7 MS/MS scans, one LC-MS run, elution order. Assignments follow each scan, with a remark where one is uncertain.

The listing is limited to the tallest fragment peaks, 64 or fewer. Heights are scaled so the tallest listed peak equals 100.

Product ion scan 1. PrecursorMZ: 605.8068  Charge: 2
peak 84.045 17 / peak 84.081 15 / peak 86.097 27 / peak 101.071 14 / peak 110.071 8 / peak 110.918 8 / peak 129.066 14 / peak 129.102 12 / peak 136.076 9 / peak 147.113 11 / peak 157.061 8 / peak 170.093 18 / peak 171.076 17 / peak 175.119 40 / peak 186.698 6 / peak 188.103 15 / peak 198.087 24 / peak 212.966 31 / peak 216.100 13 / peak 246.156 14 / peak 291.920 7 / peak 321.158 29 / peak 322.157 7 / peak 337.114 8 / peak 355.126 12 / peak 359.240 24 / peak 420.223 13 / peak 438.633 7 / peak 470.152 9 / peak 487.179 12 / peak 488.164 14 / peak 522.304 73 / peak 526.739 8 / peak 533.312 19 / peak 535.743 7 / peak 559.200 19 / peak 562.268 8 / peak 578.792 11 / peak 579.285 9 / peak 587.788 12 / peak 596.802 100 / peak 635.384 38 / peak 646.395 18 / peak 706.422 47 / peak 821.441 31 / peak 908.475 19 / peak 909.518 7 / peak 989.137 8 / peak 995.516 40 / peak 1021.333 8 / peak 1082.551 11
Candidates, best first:
* QSSSDAIYLAR	99%
Mods: none | Monoisotopic mass: 1209.5990 Da | Intensity explained: 63% | From protein: 3-ketoacyl-CoA thiolase, mitochondrial (ACAA2, Q3T0R7) | Residues whose order the peaks leave open: none
Annotated peaks: 84.05 = imm. Q-NH3 | 86.10 = imm. L/I | 101.07 = a1 | 136.08 = imm. Y | 175.12 = y1 | 188.10 = a2 | 198.09 = b2-H2O | 216.10 = b2 | 246.16 = y2 | 359.24 = y3 | 487.18 = b5-H2O | 488.16 = b5-NH3 | 522.30 = y4 | 559.20 = b6-NH3 | 596.80 = p-H2O^2+ | 635.38 = y5 | 706.42 = y6 | 821.44 = y7 | 908.48 = y8 | 995.52 = y9 | 1082.55 = y10

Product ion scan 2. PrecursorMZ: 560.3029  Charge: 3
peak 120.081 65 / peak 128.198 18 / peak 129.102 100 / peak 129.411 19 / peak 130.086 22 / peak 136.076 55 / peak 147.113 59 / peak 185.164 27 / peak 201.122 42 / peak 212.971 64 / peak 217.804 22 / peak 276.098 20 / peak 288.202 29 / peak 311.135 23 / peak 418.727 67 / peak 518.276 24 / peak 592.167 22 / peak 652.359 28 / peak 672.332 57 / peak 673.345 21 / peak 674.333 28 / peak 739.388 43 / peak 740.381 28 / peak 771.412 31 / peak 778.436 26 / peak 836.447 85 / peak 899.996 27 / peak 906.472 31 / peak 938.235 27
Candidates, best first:
* KPAVM(ox)EVAPSFSSALK with an M+1 precursor	85%
Mods: oxidation on M5 | Monoisotopic mass: 1676.8807 Da | Intensity explained: 57% | From protein: Myosin light chain kinase, smooth muscle (MYLK, A0AAA9SPU5) | Residues whose order the peaks leave open: K1-E6, F11-S13, A14-L15
Annotated peaks: 120.08 = imm. F | 129.10 = y1-H2O | 130.09 = y1-NH3 | 147.11 = y1 | 201.12 = y4-NH3^2+ | 418.73 = y8^2+ | 652.36 = y6 | 672.33 = b6 | 674.33 = b13^2+ | 739.39 = y7 | 771.41 = b7 | 836.45 = y8

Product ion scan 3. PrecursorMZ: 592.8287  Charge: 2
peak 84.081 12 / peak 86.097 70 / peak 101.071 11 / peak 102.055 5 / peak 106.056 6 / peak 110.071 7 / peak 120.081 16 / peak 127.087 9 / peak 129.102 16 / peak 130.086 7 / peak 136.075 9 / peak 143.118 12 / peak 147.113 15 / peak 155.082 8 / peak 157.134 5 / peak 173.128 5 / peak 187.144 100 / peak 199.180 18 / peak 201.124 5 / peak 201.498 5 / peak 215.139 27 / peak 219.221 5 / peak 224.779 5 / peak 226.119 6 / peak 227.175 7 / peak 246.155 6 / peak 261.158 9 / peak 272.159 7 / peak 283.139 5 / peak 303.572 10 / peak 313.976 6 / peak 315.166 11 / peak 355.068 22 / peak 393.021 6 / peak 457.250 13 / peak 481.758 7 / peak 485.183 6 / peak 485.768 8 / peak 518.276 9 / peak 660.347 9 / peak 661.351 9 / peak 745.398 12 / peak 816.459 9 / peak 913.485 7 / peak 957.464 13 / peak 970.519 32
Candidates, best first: unknown

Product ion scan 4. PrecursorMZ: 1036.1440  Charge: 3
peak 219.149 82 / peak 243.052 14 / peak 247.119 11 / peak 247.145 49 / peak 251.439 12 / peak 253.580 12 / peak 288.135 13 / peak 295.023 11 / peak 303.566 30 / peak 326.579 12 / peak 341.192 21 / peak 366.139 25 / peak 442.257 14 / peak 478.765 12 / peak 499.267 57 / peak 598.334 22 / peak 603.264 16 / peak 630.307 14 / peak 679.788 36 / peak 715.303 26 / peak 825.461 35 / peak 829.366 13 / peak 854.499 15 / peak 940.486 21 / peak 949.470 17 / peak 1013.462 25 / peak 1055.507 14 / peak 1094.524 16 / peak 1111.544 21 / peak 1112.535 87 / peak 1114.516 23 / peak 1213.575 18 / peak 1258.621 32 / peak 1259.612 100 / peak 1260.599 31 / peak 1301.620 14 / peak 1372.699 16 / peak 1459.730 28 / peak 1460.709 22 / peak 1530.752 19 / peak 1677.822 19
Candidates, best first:
* FVSDGSGTGM(ox)GFQAAFASIFGN(deam)DNIVGTHGK	90%
Mods: oxidation on M10 and deamidation on N22 | Monoisotopic mass: 3105.4138 Da | Intensity explained: 56% | From protein: Cubilin (CUBN, F1MKV7) | Residues whose order the peaks leave open: F1-V2, S3-A15, N24-I25, G27-T28, H29-K31
Annotated peaks: 219.15 = a2 | 247.15 = b2 | 341.19 = y3 | 499.27 = y5 | 598.33 = y6 | 630.31 = y12^2+ | 825.46 = y8 | 940.49 = y9 | 1055.51 = y10 | 1094.52 = y11-H2O | 1112.54 = y11 | 1259.61 = y12 | 1372.70 = y13 | 1459.73 = y14 | 1530.75 = y15 | 1677.82 = y16

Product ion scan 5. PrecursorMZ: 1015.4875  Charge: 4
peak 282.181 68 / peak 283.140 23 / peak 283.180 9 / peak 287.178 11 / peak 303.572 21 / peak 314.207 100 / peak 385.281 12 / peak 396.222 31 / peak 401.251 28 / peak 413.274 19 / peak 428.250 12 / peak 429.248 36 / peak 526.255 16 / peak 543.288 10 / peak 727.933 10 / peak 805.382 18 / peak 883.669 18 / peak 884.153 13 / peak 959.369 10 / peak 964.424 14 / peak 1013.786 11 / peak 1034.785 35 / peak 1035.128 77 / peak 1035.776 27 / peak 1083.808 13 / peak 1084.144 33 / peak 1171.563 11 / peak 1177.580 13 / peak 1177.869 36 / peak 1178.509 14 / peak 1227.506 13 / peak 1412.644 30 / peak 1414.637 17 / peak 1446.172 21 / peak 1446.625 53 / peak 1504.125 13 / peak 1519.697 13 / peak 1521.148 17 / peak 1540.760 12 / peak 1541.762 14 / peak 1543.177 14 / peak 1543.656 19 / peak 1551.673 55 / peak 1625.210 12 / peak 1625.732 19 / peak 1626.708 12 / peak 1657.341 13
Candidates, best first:
* SLLVNPALFPNPEDYNHLM(ox)GYDKPFTFDLEEASEK with an M+2 precursor	50%
Annotated peaks: 282.18 = internal PAL | 283.14 = internal NPA | 314.21 = b3 | 385.28 = a4 | 396.22 = internal NPAL | 413.27 = b4 | 429.25 = internal PALF | 805.38 = y7 | 964.42 = y24^3+ | 1034.79 = y26^3+ | 1035.13 = y26^3+ isotope | 1083.81 = y27^3+ | 1084.14 = y27^3+ isotope | 1412.64 = y12 | 1540.76 = y13 | 1541.76 = y13 isotope | 1543.18 = y26-NH3^2+ | 1551.67 = y26^2+ | 1625.21 = y27^2+

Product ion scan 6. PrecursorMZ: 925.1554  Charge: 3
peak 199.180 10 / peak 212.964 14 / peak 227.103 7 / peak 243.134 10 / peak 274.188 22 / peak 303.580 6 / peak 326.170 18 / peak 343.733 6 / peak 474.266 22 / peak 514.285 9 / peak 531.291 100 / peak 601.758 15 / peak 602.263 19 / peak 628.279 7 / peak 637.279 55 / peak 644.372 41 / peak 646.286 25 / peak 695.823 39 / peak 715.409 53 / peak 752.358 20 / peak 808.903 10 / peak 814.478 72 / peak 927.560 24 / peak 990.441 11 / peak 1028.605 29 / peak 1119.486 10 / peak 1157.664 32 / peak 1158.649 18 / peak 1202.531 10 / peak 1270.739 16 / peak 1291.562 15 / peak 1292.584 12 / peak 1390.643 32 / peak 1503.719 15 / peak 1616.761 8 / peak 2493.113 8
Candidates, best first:
* IAGC(triox)LHM(ox)TVETAVLIETLVALGAEVR	75%
Annotated peaks: 243.13 = internal IE | 274.19 = y2 | 474.27 = y4 | 531.29 = y5 | 601.76 = b11-H2O^2+ | 602.26 = b11-H2O^2+ isotope | 637.28 = b12-H2O^2+ | 644.37 = y6 | 646.29 = b12^2+ | 695.82 = b13^2+ | 715.41 = y7 | 752.36 = b14^2+ | 808.90 = b15^2+ | 814.48 = y8 | 927.56 = y9 | 990.44 = b9 | 1028.61 = y10 | 1119.49 = b10 | 1157.66 = y11 | 1202.53 = b11-H2O | 1270.74 = y12 | 1291.56 = b12 | 1390.64 = b13 | 1503.72 = b14

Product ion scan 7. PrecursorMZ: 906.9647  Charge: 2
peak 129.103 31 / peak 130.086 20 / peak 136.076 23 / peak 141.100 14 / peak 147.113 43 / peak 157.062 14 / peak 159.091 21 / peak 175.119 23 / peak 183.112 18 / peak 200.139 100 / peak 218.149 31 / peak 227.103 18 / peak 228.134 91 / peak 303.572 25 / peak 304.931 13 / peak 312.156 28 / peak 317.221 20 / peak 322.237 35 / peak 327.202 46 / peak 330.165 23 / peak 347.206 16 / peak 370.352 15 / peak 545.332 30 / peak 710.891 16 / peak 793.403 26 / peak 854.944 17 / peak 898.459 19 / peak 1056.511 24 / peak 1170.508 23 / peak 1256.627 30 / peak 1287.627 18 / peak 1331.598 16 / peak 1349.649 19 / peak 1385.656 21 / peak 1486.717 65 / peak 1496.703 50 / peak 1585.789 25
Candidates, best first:
* NLVTETVMQMLVDVAK + a sodium ion in place of a proton (+21.982 Da) (site open)	90%
From protein: Glucose-6-phosphate isomerase (GPI, Q3ZBD7)
Annotated peaks: 129.10 = y1-H2O | 130.09 = y1-NH3 | 147.11 = y1 | 200.14 = a2 | 218.15 = y2 | 228.13 = b2 | 312.16 = internal VTE-H2O | 317.22 = y3 | 327.20 = b3 | 330.17 = internal VTE | 793.40 = y14^2+ | 898.46 = p-NH3^2+ | 1056.51 = y9 | 1256.63 = y11 | 1385.66 = y12 | 1486.72 = y13 | 1496.70 = b13 | 1585.79 = y14

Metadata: The sample material stems from Bos taurus. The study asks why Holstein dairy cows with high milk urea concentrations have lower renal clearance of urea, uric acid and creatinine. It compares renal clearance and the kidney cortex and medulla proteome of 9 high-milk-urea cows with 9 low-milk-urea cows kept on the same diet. Experimental condition: strain: German Holstein; material: kidney cortex and medulla; medium: total mixed ration, 15% crude protein. Protein cleavage by trypsin. Source instrument: Q Exactive HF.